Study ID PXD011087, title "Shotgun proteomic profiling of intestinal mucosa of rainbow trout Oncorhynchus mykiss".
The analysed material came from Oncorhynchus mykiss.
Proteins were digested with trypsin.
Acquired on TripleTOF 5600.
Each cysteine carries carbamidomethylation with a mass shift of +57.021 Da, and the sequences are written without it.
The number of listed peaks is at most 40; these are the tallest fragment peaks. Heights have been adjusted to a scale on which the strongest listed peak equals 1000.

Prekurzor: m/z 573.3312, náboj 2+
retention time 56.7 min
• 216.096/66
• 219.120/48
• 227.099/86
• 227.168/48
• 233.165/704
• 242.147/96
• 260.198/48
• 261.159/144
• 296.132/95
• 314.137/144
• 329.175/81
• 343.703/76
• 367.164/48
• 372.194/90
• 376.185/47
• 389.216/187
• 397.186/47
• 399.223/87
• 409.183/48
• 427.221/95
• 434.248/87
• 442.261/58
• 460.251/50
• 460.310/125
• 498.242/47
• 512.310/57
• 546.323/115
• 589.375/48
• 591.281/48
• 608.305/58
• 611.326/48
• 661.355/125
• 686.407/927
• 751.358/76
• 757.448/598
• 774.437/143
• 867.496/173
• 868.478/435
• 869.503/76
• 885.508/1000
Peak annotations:
| m/z | ion |
|---|---|
| 260.198 | y_2 +LK |
| 460.310 | y_4 +SL |
| 686.407 | y_6 +PE |
| 343.703 | y_6++ |
| 757.448 | y_7 +A |
| 885.508 | y_8 +Q |
| 261.159 | b_2 +FI |
| 389.216 | b_3 +Q |
| 460.251 | b_4 +A |
| 867.496 | y_8-H2O |
| 868.478 | y_8-NH3 |
| 434.248 | y_8-H2O++ |
| 372.194 | b_3-NH3 |
| 233.165 | a_2 |
| 242.147 | internal-IQ |
| 427.221 | internal-PESL |
Suggested sequence: FIQAPESLLK (prob. 0.99)
PTMs: none
Precursor error: -1.2 ppm
Intensity explained: 74%
Bonds covered: 5 of 9
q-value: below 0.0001
Source protein: Nucleoside diphosphate kinase (LOC100135963, A0A8K9UQL4)
Position in protein: 114-123
Precursor neutral mass: 1144.648 Da